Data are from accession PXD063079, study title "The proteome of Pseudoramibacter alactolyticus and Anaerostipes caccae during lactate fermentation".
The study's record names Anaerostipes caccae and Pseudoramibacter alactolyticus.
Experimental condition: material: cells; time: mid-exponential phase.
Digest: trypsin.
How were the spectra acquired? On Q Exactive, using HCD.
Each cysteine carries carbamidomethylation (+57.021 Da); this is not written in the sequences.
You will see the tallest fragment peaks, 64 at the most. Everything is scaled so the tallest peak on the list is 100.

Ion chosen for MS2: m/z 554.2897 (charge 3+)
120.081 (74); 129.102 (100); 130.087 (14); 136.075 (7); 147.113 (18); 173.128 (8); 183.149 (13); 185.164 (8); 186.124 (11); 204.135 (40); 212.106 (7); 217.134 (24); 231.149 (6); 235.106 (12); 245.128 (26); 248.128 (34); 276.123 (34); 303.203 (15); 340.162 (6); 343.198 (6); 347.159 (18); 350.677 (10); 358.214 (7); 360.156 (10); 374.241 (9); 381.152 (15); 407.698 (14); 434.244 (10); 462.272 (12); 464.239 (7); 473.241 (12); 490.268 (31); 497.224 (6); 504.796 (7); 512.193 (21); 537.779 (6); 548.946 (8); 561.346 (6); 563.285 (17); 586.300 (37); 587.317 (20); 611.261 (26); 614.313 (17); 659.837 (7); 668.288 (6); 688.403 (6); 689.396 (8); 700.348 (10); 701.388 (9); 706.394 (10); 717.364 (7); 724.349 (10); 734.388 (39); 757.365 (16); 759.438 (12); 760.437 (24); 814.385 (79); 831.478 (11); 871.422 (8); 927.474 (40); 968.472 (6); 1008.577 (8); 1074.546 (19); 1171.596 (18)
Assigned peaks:
y1	147.113
y2	204.135
y3	303.203
y4	434.244
y5	563.285
y6	700.348
y6++	350.677
y7	757.365
y8	814.385
y8++	407.698
y9	927.474
y9++	464.239
y10	1074.546
y10++	537.779
y11	1171.596
y11++	586.300
y12++	659.837
b3	343.198
b4	490.268
b5	587.317
b6	734.388
b11++	614.313
y1-H2O	129.102
y1-NH3	130.087
y2-H2O	186.124
b4-NH3	473.241
b6-NH3	717.364
a4	462.272
a6	706.394
int(FP-CO)	217.134
int(FP)	245.128
int(PFI)	358.214
int(DFP)	360.156
int(GGHE)	381.152
F immonium	120.081
Peptide call: KVDFPFIGGHEMVGK (very high, 99%)
Molecular formula: C77H117N19O20S; Mass error: +1.8 ppm; Cleavages seen: 12 of 14; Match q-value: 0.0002; Source protein: Chlorophyll synthesis pathway protein BchC (ANACAC_02666, B0MGF5); Protein positions: 53-67; Measured neutral mass: 1659.847 Da; Order not fixed by the main ion series: K1-D3